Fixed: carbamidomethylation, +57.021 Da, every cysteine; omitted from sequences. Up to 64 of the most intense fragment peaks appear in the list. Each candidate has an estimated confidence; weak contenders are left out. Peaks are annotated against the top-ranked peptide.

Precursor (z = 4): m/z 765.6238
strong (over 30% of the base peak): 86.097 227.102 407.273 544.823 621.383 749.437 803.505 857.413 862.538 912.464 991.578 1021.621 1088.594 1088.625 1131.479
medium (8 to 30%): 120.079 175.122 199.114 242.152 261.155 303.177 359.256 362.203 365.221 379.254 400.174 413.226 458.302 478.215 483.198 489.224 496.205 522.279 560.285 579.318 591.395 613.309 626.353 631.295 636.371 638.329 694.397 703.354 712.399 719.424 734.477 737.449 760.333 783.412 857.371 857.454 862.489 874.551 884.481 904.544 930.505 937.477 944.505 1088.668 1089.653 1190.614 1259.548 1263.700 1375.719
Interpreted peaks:
362.203: y4
760.333: y8
857.413: y9
1131.479: y12
1259.548: y13
613.309: b5
783.412: b7
912.464: b8-H2O
86.097: immonium L/I
120.079: immonium F
Likeliest peptide: QQQDLVAFLQLVGCSLQGGCPGPEDAGSK [toss-up]
Precursor neutral mass: 3058.466 Da

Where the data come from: The sample was taken from Homo sapiens. For digestion, trypsin was used. For these measurements the instrument was TripleTOF 5600.